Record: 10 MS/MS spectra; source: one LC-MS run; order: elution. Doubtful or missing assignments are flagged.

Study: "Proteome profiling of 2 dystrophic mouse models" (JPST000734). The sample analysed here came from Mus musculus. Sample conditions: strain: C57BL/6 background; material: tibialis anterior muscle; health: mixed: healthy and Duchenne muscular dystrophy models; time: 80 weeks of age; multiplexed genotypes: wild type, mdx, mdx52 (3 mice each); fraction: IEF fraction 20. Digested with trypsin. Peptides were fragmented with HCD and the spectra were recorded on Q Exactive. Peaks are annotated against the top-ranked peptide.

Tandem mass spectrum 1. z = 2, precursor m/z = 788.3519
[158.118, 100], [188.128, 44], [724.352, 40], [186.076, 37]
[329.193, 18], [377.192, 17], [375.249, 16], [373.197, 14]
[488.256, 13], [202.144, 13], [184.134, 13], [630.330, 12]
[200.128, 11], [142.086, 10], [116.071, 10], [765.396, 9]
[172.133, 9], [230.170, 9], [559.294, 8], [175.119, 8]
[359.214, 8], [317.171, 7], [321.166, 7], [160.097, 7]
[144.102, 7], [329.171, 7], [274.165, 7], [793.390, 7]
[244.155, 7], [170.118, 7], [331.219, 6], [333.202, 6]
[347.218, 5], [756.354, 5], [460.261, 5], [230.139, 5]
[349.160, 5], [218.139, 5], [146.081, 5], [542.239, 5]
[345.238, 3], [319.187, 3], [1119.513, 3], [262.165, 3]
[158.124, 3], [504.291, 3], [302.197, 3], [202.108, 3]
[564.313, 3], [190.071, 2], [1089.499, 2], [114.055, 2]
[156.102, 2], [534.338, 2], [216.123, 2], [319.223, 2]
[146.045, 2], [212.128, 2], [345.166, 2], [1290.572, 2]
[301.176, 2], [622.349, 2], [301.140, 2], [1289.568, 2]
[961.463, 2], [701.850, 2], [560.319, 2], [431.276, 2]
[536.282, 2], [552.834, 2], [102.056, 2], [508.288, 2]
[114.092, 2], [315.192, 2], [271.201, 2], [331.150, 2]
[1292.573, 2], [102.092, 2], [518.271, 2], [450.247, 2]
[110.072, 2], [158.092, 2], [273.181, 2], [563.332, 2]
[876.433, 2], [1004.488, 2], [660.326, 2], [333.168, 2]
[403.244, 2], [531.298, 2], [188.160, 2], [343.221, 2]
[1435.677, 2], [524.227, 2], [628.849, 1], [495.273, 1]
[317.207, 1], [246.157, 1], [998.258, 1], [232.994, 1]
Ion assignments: {"y1 +R": 175.119, "y2 +A": 246.157, "b1 +[+229.1629]-E": 359.214, "b2 +E": 488.256, "b3 +A": 559.294, "b4 +A": 630.330, "b5 +Y": 793.390, "y1-NH3": 158.092, "y3-CH4SO": 329.193, "b6-CH4SO": 876.433, "b7-CH4SO": 1004.488, "b8-CH4SO": 1119.513, "a1": 331.219, "a2": 460.261, "a3": 531.298, "a5": 765.396, "parent-CH4SO++": 756.354, "imm. E": 102.056, "cleaved tag": 230.170}
Possible identities:
* [+229.1629]-EEAAYM[+15.9949]QDM[+15.9949]AR | high
Chemical formula: C61[13C]4H103N16[15N]O24S2
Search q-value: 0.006
Protein match: Uncharacterized aarF domain-containing protein kinase 5 (Adck5, Q80V03)
Residues the ladder does not order: M6-M9

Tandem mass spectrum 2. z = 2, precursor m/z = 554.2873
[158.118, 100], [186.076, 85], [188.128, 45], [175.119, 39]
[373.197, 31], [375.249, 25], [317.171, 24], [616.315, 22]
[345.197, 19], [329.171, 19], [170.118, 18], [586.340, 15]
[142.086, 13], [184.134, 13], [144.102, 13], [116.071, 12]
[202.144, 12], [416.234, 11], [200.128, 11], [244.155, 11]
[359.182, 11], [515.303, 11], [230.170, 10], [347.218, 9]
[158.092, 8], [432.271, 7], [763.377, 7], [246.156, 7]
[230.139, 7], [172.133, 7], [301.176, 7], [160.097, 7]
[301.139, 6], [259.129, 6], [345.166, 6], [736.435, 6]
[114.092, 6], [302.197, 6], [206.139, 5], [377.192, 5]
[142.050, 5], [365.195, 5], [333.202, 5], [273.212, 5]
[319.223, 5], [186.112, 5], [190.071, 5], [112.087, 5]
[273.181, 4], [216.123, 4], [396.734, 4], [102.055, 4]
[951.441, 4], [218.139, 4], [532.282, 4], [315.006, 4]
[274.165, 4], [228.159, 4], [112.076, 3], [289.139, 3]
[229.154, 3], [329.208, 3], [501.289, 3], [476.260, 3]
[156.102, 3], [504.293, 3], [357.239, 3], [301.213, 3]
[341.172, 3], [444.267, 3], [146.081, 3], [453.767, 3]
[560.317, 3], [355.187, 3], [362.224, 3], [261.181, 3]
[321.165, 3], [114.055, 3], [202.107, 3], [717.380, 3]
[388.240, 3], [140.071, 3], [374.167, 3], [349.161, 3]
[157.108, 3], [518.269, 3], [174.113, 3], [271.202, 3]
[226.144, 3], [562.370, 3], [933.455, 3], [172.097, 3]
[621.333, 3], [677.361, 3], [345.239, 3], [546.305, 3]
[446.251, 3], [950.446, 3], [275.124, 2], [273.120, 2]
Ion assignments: {"y1 +R": 175.119, "y7": 763.377, "b1 +[+229.1629]-D": 345.197, "b2 +A": 416.234, "b3 +V": 515.303, "b4 +A": 586.340, "b5 +M": 717.380, "b7 +TD": 933.455, "y1-H2O": 157.108, "y1-NH3": 158.092, "y2-NH3": 273.120, "y3-NH3": 374.167, "a2": 388.240, "imm. R-NH3": 112.087, "cleaved tag": 230.170}
Possible identities:
* [+229.1629]-DAVAMTDR | high
Chemical formula: C42[13C]4H79N12[15N]O16S
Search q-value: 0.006
Protein match: Fibronectin type III and SPRY domain-containing protein 2 (Fsd2, Q8BZ52)
Residues the ladder does not order: T6-D7

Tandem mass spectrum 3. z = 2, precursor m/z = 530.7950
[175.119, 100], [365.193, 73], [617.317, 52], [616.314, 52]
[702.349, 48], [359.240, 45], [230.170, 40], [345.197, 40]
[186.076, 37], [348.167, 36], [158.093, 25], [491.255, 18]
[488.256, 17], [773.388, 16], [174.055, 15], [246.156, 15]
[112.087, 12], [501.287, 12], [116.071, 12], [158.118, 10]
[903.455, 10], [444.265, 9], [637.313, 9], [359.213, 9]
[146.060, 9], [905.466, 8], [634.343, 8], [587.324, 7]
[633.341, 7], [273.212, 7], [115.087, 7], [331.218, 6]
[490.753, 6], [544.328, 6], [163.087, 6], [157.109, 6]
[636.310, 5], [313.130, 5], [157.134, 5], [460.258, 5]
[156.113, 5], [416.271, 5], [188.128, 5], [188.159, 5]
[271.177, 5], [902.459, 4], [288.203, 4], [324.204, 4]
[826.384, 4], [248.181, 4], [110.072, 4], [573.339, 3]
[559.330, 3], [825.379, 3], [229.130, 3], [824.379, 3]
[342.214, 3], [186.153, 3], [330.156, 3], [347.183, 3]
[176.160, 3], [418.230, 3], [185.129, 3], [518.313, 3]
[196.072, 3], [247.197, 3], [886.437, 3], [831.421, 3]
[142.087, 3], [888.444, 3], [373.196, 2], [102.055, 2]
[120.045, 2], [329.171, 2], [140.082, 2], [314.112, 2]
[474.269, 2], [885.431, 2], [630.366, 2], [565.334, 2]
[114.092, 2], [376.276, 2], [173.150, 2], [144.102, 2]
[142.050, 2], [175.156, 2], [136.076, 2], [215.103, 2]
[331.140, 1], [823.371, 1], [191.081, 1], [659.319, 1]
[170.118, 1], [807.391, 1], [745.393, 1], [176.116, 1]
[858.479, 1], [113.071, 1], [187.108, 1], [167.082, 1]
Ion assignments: {"y1 +R": 175.119, "y2 +L": 288.203, "y3 +A": 359.240, "y4 +D": 474.269, "y5 +V": 573.339, "b1 +[+229.1629]-E": 359.213, "b2 +E": 488.256, "b3 +V": 587.324, "b4 +D": 702.349, "b5 +A": 773.388, "y1-H2O": 157.109, "y1-NH3": 158.093, "y2-NH3": 271.177, "y3-NH3": 342.214, "a1": 331.218, "a2": 460.258, "a3": 559.330, "a5": 745.393, "imm. E": 102.055, "imm. R-NH3": 112.087, "cleaved tag": 230.170}
Possible identities:
* [+229.1629]-EEVDALR | high
Chemical formula: C42[13C]4H78N11[15N]O16
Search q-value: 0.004
Protein match: Mitotic spindle assembly checkpoint protein MAD1 (Mad1l1, Q9WTX8)
Residues the ladder does not order: none

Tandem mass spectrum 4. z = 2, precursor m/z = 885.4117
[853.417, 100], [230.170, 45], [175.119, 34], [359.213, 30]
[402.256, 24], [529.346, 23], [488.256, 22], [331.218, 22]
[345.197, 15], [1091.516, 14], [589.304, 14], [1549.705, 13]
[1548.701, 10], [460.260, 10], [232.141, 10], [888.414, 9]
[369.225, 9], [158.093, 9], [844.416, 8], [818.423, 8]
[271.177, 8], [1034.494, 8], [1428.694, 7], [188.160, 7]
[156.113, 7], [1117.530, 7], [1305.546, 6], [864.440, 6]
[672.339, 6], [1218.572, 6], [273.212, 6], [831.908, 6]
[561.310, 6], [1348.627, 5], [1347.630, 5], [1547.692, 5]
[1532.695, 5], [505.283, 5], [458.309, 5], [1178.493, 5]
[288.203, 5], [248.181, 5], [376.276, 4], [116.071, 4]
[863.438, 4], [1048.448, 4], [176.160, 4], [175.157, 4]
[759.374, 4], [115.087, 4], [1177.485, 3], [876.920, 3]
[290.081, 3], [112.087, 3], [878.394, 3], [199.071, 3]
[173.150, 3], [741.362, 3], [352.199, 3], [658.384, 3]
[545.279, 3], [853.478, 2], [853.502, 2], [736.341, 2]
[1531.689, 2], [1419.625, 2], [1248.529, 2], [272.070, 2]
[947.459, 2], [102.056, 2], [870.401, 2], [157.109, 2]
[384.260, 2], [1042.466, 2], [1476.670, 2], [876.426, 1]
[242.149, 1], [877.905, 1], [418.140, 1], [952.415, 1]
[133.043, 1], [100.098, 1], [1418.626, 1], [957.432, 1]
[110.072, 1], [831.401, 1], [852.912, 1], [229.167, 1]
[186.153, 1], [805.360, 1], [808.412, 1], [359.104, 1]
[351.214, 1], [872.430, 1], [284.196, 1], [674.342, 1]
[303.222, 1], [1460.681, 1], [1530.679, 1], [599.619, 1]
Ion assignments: {"y1 +R": 175.119, "y2 +L": 288.203, "y4 +GI": 458.309, "y5 +A": 529.346, "y6 +E": 658.384, "y7 +C[+57.0215]": 818.423, "y8 +E": 947.459, "y9 +S": 1034.494, "b1 +[+229.1629]-E": 359.213, "b2 +E": 488.256, "b3 +T": 589.304, "b4 +M[+15.9949]": 736.341, "b6 +SE": 952.415, "y1-H2O": 157.109, "y1-NH3": 158.093, "y2-NH3": 271.177, "y3-NH3": 384.260, "y10-CH4SO": 1117.530, "y11-CH4SO": 1218.572, "y12-CH4SO": 1347.630, "b4-CH4SO": 672.339, "b5-CH4SO": 759.374, "b5-H2O": 805.360, "b6-CH4SO": 888.414, "b7-CH4SO": 1048.448, "b8-CH4SO": 1177.485, "b9-CH4SO": 1248.529, "b10-CH4SO": 1305.546, "b11-CH4SO": 1418.626, "a1": 331.218, "a2": 460.260, "a3": 561.310, "parent-CH4SO++": 853.417, "AGI internal": 242.149, "GIL internal": 284.196, "C[+57.0215]EAG internal": 418.140, "imm. E": 102.056, "imm. R-NH3": 112.087, "imm. C(cam)": 133.043, "cleaved tag": 230.170, "b8-CH4SO M+1": 1178.493, "y12-CH4SO M+1": 1348.627, "b11-CH4SO M+1": 1419.625}
Possible identities:
* [+229.1629]-EETM[+15.9949]SEC[+57.0215]EAGILR | high
Chemical formula: C68[13C]4H121N18[15N]O28S2
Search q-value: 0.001
Protein match: Complement component C7 (C7, D3YXF5)
Residues the ladder does not order: G10-I11

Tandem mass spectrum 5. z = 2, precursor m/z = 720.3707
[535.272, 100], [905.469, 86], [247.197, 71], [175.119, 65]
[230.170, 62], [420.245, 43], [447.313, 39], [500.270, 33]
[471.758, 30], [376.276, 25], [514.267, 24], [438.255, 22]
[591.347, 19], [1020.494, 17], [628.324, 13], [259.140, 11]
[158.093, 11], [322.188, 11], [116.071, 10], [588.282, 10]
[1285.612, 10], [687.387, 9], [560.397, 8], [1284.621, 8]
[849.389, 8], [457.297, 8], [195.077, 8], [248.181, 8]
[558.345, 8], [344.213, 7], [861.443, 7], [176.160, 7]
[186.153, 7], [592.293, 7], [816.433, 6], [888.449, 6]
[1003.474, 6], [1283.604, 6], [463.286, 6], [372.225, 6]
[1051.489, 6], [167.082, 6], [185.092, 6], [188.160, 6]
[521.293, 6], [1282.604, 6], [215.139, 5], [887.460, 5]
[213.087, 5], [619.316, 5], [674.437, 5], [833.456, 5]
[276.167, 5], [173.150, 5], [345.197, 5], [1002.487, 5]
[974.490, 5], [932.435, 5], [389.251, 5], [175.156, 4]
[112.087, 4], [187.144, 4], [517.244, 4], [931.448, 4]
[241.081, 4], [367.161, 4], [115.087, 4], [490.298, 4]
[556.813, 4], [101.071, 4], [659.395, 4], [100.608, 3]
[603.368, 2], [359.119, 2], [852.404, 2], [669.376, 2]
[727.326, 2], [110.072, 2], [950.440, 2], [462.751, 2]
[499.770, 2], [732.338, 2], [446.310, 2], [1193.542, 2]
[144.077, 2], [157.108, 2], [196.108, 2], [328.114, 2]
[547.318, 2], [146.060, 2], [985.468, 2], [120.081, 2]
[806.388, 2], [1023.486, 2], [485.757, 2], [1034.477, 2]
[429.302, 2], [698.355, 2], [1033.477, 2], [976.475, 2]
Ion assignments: {"y1 +R": 175.119, "y2 +T": 276.167, "y3 +L": 389.251, "y4 +T": 490.298, "y5 +T": 591.347, "b1 +[+229.1629]-D": 345.197, "b5": 849.389, "b6 +T": 950.440, "b7 +T": 1051.489, "y1-H2O": 157.108, "y1-NH3": 158.093, "y2-NH3": 259.140, "y3-NH3": 372.225, "b7-H2O": 1033.477, "a7": 1023.486, "imm. R-NH3": 112.087, "cleaved tag": 230.170, "b7-H2O M+1": 1034.477}
Possible identities:
* [+229.1629]-DVEEM[+15.9949]TTLTR | low

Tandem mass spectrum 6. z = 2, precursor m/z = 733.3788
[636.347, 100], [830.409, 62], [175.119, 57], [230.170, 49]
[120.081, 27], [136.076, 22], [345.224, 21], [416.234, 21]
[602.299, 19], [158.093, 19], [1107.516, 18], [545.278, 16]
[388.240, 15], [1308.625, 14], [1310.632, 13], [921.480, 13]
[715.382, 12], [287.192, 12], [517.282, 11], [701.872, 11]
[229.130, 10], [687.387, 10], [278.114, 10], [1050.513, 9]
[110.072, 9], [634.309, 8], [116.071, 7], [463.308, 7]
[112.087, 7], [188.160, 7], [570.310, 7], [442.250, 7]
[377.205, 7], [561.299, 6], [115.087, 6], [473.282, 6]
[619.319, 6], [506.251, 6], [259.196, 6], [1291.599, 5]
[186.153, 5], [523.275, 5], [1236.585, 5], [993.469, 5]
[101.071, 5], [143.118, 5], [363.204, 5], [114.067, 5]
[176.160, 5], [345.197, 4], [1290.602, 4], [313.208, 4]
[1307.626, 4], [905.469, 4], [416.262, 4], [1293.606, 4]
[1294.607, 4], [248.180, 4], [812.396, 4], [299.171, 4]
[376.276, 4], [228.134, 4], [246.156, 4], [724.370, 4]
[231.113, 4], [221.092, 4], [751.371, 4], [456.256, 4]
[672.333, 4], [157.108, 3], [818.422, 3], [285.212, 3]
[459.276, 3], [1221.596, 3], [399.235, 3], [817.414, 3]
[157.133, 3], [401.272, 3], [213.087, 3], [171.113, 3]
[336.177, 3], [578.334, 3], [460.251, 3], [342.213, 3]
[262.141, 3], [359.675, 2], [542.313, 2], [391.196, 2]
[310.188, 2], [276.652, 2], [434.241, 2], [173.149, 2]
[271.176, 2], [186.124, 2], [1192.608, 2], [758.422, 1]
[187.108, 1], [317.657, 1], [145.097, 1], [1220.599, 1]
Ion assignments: {"y1 +R": 175.119, "y2 +A": 246.156, "y4 +GL": 416.262, "y5 +G": 473.282, "y6 +Y": 636.347, "y7 +D": 751.371, "y9 +GL": 921.480, "b1 +[+229.1629]-G": 287.192, "b2 +E": 416.234, "b3 +E": 545.278, "b4 +G": 602.299, "b5 +L": 715.382, "b6 +D": 830.409, "b7 +Y": 993.469, "b9 +GG": 1107.516, "b10 +L": 1220.599, "y1-H2O": 157.108, "y1-NH3": 158.093, "y2-NH3": 229.130, "y3-NH3": 342.213, "y4-NH3": 399.235, "y5-NH3": 456.256, "y6-NH3": 619.319, "b6-H2O": 812.396, "a1": 259.196, "a2": 388.240, "a3": 517.282, "a5": 687.387, "a10": 1192.608, "parent-H2O++": 724.370, "GL-CO internal": 143.118, "GL internal": 171.113, "YG internal": 221.092, "GGL internal": 228.134, "YGG internal": 278.114, "GGLA internal": 299.171, "YGGL internal": 391.196, "imm. R-NH3": 112.087, "imm. Y": 136.076, "cleaved tag": 230.170}
Possible identities:
* [+229.1629]-GEEGLDYGGLAR | low
* [+229.1629]-GEEGLDYGGIAR | low

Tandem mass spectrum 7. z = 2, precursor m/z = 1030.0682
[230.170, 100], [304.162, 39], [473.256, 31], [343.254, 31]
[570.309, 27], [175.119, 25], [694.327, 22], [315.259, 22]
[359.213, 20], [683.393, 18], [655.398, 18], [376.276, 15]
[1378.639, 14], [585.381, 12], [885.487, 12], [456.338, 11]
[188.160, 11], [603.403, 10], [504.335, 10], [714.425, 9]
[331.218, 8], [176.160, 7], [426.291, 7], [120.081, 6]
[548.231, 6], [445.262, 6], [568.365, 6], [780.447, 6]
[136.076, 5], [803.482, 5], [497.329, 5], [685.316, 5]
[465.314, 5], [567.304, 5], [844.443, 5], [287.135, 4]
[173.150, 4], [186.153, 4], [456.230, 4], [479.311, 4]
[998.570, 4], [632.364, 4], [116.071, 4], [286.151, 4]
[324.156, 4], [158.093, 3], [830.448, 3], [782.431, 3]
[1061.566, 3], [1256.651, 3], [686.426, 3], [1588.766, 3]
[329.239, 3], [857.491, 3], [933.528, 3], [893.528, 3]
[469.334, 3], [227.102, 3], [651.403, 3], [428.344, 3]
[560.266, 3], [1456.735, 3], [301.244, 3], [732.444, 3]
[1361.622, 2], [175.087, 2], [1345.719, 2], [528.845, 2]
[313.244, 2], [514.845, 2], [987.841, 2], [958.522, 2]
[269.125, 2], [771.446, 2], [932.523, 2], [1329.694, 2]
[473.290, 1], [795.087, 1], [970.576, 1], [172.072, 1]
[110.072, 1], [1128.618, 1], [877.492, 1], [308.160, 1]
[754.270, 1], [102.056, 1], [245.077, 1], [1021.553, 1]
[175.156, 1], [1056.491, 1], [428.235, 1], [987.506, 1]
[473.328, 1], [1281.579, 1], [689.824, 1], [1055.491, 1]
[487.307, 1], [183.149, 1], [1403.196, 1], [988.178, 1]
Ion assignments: {"y1 +K[+229.1629]": 376.276, "y2 +Q": 504.335, "y3 +V": 603.403, "y4 +E": 732.444, "y5 +A": 803.482, "y6 +E": 932.523, "y7 +E": 1061.566, "y10 +GNI": 1345.719, "b1 +[+229.1629]-L": 343.254, "b2 +L": 456.338, "b3 +E": 585.381, "b4 +E": 714.425, "b5 +G": 771.446, "b6 +N": 885.487, "b7 +I": 998.570, "b9 +EE": 1256.651, "b11 +AE": 1456.735, "y2-NH3": 487.307, "a1": 315.259, "a2": 428.344, "a4": 686.426, "a6": 857.491, "a7": 970.576, "parent-NH3++": 1021.553, "imm. E": 102.056, "cleaved tag": 230.170}
Possible identities:
* [+229.1629]-LLEEGNIEEAEVQK[+229.1629] | very high
Chemical formula: C84[13C]8H153N19[15N]2O31
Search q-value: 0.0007
Protein match: Oxysterol-binding protein-related protein 3 (Osbpl3, Q9DBS9)
Residues the ladder does not order: none

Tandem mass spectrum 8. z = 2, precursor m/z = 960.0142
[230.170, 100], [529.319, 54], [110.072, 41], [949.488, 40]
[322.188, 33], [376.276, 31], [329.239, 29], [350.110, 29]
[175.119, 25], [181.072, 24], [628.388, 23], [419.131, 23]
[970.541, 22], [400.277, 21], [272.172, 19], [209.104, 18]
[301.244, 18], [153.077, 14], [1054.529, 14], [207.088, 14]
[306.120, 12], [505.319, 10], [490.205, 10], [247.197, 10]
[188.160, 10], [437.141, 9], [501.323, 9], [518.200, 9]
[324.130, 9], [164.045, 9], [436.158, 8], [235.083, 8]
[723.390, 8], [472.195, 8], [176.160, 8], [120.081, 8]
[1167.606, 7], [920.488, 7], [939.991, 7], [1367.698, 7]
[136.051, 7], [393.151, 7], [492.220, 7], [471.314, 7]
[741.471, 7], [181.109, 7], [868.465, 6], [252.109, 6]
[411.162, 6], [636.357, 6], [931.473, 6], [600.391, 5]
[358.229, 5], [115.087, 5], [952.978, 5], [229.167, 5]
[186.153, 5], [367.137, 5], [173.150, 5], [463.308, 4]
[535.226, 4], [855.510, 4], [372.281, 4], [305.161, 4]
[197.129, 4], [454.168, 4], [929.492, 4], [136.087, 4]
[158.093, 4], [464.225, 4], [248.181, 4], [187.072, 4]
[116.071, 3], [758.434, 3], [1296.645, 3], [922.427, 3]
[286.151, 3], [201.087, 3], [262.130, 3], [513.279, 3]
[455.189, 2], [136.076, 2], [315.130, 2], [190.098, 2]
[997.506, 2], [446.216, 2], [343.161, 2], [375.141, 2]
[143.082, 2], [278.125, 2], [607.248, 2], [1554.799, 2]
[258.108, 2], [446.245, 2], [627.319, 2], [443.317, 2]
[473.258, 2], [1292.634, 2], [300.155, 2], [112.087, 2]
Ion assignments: {"y1 +K[+229.1629]": 376.276, "y2 +E": 505.319, "y3 +M": 636.357, "y4 +S": 723.390, "y6 +PE": 949.488, "b1 +[+229.1629]-V": 329.239, "b2 +A": 400.277, "b3 +E": 529.319, "b4 +V": 628.388, "b5 +L": 741.471, "b6 +N": 855.510, "b7 +D": 970.541, "y6-H2O": 931.473, "a1": 301.244, "a2": 372.281, "a3": 501.323, "a4": 600.391, "AEV internal": 300.155, "LND internal": 343.161, "cleaved tag": 230.170}
Possible identities:
* [+229.1629]-VAEVLNDPESMEK[+229.1629] | very high
Chemical formula: C77[13C]8H141N17[15N]2O28S
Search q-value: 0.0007
Protein match: Kinesin light chain 1 (Klc1, O88447)
Residues the ladder does not order: P8-E9

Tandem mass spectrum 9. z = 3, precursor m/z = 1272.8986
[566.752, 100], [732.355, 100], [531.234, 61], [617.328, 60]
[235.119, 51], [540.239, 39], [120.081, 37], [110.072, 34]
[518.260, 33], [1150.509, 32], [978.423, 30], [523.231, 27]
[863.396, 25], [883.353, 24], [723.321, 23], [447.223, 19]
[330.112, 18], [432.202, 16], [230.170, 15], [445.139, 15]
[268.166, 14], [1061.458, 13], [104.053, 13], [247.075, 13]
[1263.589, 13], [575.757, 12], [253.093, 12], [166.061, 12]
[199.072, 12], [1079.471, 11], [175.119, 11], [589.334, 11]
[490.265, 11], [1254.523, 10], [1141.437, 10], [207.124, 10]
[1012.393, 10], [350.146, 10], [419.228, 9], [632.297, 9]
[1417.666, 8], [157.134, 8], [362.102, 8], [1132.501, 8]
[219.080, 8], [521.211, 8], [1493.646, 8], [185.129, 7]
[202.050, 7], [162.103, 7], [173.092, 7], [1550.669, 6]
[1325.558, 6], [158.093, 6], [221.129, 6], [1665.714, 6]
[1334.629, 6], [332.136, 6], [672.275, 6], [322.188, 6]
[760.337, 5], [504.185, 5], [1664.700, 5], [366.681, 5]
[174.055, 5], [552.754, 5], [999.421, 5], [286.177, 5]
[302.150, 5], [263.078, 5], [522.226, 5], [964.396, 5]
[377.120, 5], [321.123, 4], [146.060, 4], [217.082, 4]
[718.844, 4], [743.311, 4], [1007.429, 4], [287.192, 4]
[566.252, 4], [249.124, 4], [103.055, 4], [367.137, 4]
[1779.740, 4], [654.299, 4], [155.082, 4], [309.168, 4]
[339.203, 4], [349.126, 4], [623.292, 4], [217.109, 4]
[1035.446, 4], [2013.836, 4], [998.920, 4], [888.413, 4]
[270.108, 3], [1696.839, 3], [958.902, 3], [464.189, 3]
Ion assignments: none made
Possible identities: unidentified

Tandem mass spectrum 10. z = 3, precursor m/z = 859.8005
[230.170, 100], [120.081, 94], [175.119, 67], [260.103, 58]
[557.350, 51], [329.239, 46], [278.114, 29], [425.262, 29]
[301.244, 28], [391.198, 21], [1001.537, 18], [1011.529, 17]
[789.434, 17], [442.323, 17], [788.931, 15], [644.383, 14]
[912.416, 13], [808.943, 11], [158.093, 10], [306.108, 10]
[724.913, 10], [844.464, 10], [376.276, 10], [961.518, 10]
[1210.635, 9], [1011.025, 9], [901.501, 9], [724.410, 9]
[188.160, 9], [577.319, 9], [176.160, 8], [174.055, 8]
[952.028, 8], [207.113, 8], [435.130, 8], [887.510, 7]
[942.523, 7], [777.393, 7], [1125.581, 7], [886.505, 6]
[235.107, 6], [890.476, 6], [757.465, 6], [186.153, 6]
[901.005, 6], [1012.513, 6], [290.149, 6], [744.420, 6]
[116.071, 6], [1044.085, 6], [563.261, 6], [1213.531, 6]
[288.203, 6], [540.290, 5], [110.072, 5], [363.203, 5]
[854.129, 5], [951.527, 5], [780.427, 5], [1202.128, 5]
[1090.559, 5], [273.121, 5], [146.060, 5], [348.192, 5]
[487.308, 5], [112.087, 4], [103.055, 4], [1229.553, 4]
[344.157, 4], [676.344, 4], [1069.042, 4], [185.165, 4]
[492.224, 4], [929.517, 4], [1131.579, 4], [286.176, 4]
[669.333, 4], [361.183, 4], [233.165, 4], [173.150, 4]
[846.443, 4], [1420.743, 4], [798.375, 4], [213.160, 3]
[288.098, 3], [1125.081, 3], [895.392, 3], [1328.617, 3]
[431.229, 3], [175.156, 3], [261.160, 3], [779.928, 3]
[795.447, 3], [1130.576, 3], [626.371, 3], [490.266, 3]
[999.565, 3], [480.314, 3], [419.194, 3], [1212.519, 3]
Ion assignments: {"y1 +R": 175.119, "y2 +D": 290.149, "y3 +A": 361.183, "y4 +M": 492.224, "y5 +A": 563.261, "y6 +L": 676.344, "y7 +T": 777.393, "y8 +L": 890.476, "y9 +A": 961.518, "y10 +E": 1090.559, "y11++ +K[+229.1629]": 724.410, "y12++ +E": 788.931, "y13++ +D": 846.443, "y16++ +SLE": 1011.025, "y18++ +ID": 1125.081, "b1 +[+229.1629]-V": 329.239, "b2 +I": 442.323, "b3 +D": 557.350, "b4 +S": 644.383, "b5 +L": 757.465, "b6 +E": 886.505, "b7 +D": 1001.537, "b8 +E": 1130.576, "b9++ +K[+229.1629]": 744.420, "b10++ +E": 808.943, "b11++ +A": 844.464, "b12++ +L": 901.005, "b13++ +T": 951.527, "y1-NH3": 158.093, "y2-NH3": 273.121, "y3-NH3": 344.157, "y12-H2O++": 779.928, "b4-H2O": 626.371, "b13-H2O++": 942.523, "b14-NH3++": 999.565, "a1": 301.244, "parent-NH3+++": 854.129, "ALT internal": 286.176, "imm. R-NH3": 112.087, "cleaved tag": 230.170, "y11++ M+1": 724.913, "y12-H2O++ M+1": 780.427, "y12++ M+1": 789.434, "b12++ M+1": 901.501, "b13++ M+1": 952.028, "y16++ M+1": 1011.529, "y18++ M+1": 1125.581, "b8 M+1": 1131.579}
Possible identities:
* [+229.1629]-VIDSLEDEK[+229.1629]EALTLAMADR | very high
Chemical formula: C105[13C]8H191N25[15N]2O38S
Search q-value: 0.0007
Protein match: Synemin (Synm, Q70IV5)
Residues the ladder does not order: none